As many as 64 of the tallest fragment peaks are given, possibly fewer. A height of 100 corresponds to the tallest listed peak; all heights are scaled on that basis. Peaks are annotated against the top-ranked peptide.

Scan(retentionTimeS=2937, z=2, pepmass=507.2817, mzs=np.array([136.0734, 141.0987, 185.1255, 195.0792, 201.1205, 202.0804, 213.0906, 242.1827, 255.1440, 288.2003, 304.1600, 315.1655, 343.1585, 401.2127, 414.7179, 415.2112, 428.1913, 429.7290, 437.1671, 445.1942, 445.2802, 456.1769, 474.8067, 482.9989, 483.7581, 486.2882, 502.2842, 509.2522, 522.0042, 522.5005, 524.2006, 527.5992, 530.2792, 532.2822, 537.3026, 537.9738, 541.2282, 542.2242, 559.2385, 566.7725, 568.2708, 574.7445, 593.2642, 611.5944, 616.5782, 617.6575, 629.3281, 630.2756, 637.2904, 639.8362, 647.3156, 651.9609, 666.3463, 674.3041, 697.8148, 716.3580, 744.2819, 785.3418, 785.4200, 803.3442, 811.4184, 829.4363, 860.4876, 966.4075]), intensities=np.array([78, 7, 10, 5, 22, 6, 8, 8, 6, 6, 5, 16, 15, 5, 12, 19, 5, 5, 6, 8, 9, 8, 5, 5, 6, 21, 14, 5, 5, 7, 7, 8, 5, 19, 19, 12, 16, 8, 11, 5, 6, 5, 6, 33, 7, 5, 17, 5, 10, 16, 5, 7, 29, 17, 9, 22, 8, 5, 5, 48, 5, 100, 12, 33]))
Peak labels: b2 = 185.1255 | y2 = 288.2003 | y5++ = 315.1655 | y4 = 532.2822 | y5 = 629.3281 | y6 = 716.3580 | y7-H2O = 811.4184 | y7 = 829.4363
Call: AILSPDEIR
Conf.: 0.98
Chemical formula: C44H76N12O15
Monoisotopic mass: 1012.5553 Da
Precursor mass error: -6.4 ppm
Bond coverage: 5 of 8
Protein: DNA-directed RNA polymerase subunit Rpo1N (rpo1N, A0A1R4A8L9)
Protein positions: 15-23
Protein's organism: Cuniculiplasma divulgatum
Precursor neutral mass: 1012.549 Da
Termini: one end was not made by the enzyme
Order not fixed by the main ion series: A1-I2, D6-E7, I8-R9

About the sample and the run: The sample was obtained from Cuniculiplasma divulgatum. The sample: strain: S5 (JCM 30642T); material: cells; medium: modified DSMZ medium 88. The peptides come from proteins digested with trypsin.